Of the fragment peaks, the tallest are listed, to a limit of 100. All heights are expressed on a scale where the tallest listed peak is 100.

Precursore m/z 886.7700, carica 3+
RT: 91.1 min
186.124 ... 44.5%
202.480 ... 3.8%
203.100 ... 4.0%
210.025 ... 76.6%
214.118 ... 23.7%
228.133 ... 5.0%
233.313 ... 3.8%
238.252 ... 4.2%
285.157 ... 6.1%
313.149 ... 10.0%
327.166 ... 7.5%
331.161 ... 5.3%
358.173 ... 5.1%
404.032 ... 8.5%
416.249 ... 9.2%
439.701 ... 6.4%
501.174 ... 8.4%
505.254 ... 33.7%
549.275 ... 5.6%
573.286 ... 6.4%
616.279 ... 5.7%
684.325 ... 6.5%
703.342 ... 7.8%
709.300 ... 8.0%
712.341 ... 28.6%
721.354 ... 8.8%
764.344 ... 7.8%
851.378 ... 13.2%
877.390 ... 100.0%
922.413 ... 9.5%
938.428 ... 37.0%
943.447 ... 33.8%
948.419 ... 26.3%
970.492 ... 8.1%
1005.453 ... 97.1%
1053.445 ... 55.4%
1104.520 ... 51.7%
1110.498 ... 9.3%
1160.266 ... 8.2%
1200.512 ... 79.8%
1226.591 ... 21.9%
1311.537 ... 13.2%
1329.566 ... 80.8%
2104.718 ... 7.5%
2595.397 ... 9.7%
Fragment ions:
m/z 549.275: y5
m/z 709.300: y6
m/z 877.390: y8
m/z 948.419: y9
m/z 1005.453: y10
m/z 1104.520: y11
m/z 214.118: b2
m/z 358.173: b4
m/z 943.447: b9
m/z 1226.591: b12
m/z 721.354: b15(2+)
m/z 1110.498: b11-NH3
m/z 684.325: b14-NH3(2+)
m/z 712.341: b15-H2O(2+)
m/z 186.124: a2
m/z 228.133: internal VGA
m/z 501.174: internal PAC(+57.02)GD
Top hit: NVGSLDKNDPSVGTGIVGAPAC(+57.02)GDVMK, 90%
Modifications: carbamidomethylation on C22 | Theoretical neutral mass: 2657.2789 Da | Mass error: +3.5 ppm | Cleavages seen: 11 of 26 | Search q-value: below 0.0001 | Protein's organism: Caenorhabditis elegans | Stretches of unproven order: N1-V2, G3-S4, L5-D9, P10-V12, G13-G15, P20-A21, G23-K27

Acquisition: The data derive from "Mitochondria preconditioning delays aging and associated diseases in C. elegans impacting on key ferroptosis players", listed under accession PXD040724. The sample is from Caenorhabditis elegans. Sample details: material: whole worms; extract: tryptic digest of worm lysate. The digest was prepared with trypsin. The instrument in this experiment was Q Exactive.